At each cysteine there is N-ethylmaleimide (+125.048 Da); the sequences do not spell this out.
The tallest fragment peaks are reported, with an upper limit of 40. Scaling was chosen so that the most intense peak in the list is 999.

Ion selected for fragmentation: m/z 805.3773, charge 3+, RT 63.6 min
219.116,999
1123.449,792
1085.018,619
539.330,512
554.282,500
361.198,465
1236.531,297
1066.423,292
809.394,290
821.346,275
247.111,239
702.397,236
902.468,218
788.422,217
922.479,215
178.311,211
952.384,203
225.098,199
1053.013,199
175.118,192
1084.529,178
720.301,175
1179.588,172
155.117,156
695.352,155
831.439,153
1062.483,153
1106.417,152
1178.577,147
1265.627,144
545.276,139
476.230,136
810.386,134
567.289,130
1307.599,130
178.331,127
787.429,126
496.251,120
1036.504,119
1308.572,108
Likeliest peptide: SHTVAAQGGINAALGNMTEDDWR (0.99)
Mods: none | Molecular formula: C100H156N32O36S | Calculated monoisotopic mass: 2413.1081 Da | Precursor error: +0.8 ppm | Matched intensity: 52% | Cleavages seen: 17 of 22 | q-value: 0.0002 | Neutral mass: 2413.110 Da
Labelled peaks:
1123.45	y9
554.28	b12++
361.20	y2
1236.53	y10
1066.42	y8
809.39	b9
821.35	y6
922.48	b10
952.38	y7
225.10	b2
175.12	y1
720.30	y5
1179.59	b13 isotope
695.35	b7
1106.42	y9-NH3
1178.58	b13
545.28	b12-H2O++
476.23	y3
567.29	b6
496.25	b5
1036.50	b11

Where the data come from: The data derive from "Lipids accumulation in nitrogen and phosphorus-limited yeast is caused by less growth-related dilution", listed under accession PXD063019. The study's record names Yarrowia lipolytica and Rhodotorula toruloides. Sample details: strain: IFO0880; material: cells; method: label-free data-dependent acquisition, Orbitrap Fusion Lumos. The digest was prepared with trypsin. Fragment ions were generated by HCD.